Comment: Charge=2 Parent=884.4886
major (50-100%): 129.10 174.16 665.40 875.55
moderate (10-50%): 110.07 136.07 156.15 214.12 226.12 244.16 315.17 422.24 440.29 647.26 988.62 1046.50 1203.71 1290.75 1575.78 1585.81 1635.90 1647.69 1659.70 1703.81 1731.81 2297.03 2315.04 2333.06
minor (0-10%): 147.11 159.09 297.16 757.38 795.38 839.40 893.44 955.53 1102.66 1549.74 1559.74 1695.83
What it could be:
* VNTYSTNLPIPQPVPK: 0.99
Mods: none
Chemical formula: C81H130N20O24
Calculated monoisotopic mass: 1766.9567 Da
Precursor mass error: +3.4 ppm
Explained intensity: 47%
Backbone bonds with an ion: 11 of 15
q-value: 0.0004
Neutral mass: 1766.963 Da
Stretches of unproven order: V1-N2, P9-I10, P11-Q12, P13-V14
Labelled peaks:
ion	m/z
y1 +K	147.11
y2 +P	244.16
y4 +PV	440.29
y6 +PQ	665.40
y8 +PI	875.55
y9 +L	988.62
y10 +N	1102.66
y11 +T	1203.71
y12 +S	1290.75
b2 +VN	214.12
b3 +T	315.17
b8	893.44
y1-H2O	129.10
b3-H2O	297.16
int(PQPV)	422.24

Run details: Proteolysis was carried out with trypsin.